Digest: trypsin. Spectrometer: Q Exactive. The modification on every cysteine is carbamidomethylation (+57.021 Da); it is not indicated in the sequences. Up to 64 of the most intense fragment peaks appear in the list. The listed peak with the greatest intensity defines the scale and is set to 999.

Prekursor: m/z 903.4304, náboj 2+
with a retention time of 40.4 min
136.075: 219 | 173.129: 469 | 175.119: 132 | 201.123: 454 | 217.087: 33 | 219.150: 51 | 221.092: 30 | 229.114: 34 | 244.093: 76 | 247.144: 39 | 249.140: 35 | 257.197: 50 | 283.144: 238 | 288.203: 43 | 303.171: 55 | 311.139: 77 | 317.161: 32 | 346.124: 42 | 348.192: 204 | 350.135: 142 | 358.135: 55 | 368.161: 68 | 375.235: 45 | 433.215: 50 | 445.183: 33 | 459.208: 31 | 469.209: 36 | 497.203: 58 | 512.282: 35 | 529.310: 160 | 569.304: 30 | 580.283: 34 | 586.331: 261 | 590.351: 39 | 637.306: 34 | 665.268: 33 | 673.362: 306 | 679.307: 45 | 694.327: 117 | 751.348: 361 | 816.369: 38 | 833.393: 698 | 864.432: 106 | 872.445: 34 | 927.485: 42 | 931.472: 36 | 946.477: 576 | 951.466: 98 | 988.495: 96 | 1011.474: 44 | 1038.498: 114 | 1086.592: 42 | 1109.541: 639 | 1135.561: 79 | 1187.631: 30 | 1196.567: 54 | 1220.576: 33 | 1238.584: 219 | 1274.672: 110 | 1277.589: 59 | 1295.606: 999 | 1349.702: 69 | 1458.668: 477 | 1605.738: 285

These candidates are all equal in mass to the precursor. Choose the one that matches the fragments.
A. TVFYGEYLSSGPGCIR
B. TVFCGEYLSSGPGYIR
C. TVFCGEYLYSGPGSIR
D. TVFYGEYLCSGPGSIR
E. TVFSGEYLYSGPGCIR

Which one? D, TVFYGEYLCSGPGSIR. Match counts for b and y ions: 11 for A, 6 for B, 10 for C, 15 for D and 6 for E.

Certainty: 99%
Marked peaks: imm Y = 136.075; a2 = 173.129; y1 = 175.119; b2 = 201.123; VF-CO internal = 219.150; YG internal = 221.092; VF internal = 247.144; FY-CO internal = 283.144; y2 = 288.203; FY internal = 311.139; b3 = 348.192; YGE internal = 350.135; FYG internal = 368.161; y3 = 375.235; FYGE internal = 497.203; y5-NH3 = 512.282; y5 = 529.310; y6-NH3 = 569.304; y6 = 586.331; y7 = 673.362; b6-H2O = 679.307; y8-NH3 = 816.369; y8 = 833.393; y9 = 946.477; y10 = 1109.541; y11-H2O = 1220.576; y11 = 1238.584; y12-H2O = 1277.589; y12 = 1295.606; y13 = 1458.668; y14 = 1605.738
Apparently also in the isolation window: GGGGSFGYSYGGGSGGGFSASSLGGGFGGGSR (3+), giving y5 = 433.215; y6 = 580.283; y7 = 637.306; y8 = 694.327; y9 = 751.348; y10 = 864.432; y11 = 951.466; y12 = 1038.498; y14 = 1196.567